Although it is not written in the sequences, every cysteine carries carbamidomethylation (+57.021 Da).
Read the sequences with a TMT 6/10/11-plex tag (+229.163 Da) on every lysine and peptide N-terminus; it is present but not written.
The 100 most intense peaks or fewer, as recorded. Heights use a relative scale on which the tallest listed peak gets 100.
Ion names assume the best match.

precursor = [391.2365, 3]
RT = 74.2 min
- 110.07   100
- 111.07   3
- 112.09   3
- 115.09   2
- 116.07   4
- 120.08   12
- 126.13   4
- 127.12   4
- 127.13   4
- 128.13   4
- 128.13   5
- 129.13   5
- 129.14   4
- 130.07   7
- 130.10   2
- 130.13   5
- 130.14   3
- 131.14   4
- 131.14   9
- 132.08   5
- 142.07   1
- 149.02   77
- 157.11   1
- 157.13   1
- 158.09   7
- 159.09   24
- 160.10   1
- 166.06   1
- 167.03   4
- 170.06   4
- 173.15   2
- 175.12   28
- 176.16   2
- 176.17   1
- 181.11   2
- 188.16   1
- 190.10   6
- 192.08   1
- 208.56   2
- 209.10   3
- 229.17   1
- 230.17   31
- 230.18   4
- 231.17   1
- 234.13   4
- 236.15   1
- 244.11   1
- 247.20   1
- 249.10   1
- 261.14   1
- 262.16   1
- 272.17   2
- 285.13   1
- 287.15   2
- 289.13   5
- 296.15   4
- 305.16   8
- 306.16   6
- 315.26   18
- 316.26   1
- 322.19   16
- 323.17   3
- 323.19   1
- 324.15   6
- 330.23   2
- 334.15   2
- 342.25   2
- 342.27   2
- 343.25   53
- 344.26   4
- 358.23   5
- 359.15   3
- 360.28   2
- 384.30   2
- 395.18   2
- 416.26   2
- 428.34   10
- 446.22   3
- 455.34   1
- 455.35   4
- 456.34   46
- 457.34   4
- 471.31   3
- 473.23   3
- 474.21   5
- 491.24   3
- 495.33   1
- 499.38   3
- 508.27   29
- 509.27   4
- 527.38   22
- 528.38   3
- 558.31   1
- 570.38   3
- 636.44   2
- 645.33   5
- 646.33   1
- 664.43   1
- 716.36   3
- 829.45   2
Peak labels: 175.12 = y1, 322.19 = y2, 508.27 = y3, 645.33 = y4, 323.17 = y4^2, 716.36 = y5, 829.45 = y6, 343.25 = b1, 456.34 = b2, 527.38 = b3, 664.43 = b4, 157.11 = y1-H2O, 158.09 = y1-NH3, 305.16 = y2-NH3, 491.24 = y3-NH3, 315.26 = a1, 428.34 = a2, 499.38 = a3, 636.44 = a4, 181.11 = AH-CO internal, 209.10 = AH internal, 296.15 = HW-CO internal, 306.16 = WF-CO internal, 324.15 = HW internal, 334.15 = WF internal, 395.18 = AHW internal, 110.07 = imm H, 112.09 = imm R-NH3, 120.08 = imm F, 159.09 = imm W, 230.17 = cleaved tag, 126.13 = tag reporter, 127.12 = tag reporter, 127.13 = tag reporter, 128.13 = tag reporter, 128.13 = tag reporter, 129.13 = tag reporter, 129.14 = tag reporter, 130.13 = tag reporter, 130.14 = tag reporter, 131.14 = tag reporter, 131.14 = tag reporter, 111.07 = imm H+i, 160.10 = imm W+i, 231.17 = cleaved tag+i, 316.26 = a1+i, 323.19 = y2+i, 344.26 = b1+i, 457.34 = b2+i, 509.27 = y3+i, 528.38 = b3+i, 646.33 = y4+i
Peptide call: LIAHWFR
How sure: near certain
PTMs: only the fixed ones; Chemical formula: C55[13C]4H87N14[15N]O10; Share of listed intensity explained: 73%; Bond coverage: 6 of 6; Protein's organism: Homo sapiens; Order taken from the database: none

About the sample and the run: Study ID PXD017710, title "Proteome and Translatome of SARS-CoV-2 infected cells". In terms of species, the sample is from Homo sapiens. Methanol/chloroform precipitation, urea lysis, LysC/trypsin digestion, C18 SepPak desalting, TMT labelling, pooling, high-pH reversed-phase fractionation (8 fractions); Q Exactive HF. Experimental condition: run type: fraction series; material: cells; fraction: 8. The enzyme used for digestion was trypsin. Spectra were acquired by HCD fragmentation; the instrument was Q Exactive HF.